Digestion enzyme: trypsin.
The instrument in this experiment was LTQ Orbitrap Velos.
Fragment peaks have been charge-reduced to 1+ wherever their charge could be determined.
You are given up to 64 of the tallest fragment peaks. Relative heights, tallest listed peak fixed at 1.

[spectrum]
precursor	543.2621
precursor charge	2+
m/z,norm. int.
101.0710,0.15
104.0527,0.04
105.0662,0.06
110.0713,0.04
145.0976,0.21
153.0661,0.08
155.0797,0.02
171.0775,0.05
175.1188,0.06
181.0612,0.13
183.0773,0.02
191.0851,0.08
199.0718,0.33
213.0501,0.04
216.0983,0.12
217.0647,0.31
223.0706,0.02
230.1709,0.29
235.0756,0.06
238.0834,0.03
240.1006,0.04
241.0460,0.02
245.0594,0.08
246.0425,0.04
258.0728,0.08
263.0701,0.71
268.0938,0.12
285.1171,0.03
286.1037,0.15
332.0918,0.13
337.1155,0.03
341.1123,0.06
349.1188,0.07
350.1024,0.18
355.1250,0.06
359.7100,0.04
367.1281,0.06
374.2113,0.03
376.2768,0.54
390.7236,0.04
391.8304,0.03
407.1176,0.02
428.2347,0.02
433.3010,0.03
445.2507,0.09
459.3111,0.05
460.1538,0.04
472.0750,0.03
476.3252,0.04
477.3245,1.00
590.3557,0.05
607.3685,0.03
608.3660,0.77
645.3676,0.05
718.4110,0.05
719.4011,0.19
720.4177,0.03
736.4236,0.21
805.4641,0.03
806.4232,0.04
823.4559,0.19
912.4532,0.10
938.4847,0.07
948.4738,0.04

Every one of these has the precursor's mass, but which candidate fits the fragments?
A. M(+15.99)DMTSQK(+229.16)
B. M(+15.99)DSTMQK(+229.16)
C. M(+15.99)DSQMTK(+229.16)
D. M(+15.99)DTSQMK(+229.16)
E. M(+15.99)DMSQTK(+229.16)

Option C. The number of matched b and y ions is 4 for A, 6 for B, 8 for C, 4 for D and 5 for E.

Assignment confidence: 99%
What each peak is: 101.07 (Q immonium), 104.05 (M immonium), 199.07 (b2-64), 216.10 (internal-SQ), 230.17 (intact tag), 235.08 (a2), 245.06 (b2-18), 263.07 (b2), 286.10 (b3-64), 332.09 (b3-18), 350.10 (b3), 359.71 (y4-18^2+), 376.28 (y1), 459.31 (y2-18), 460.15 (b4-18), 477.32 (y2), 590.36 (y3-18), 608.37 (y3), 718.41 (y4-18), 719.40 (y4-17), 736.42 (y4), 806.42 (y5-17), 823.46 (y5), 938.48 (y6)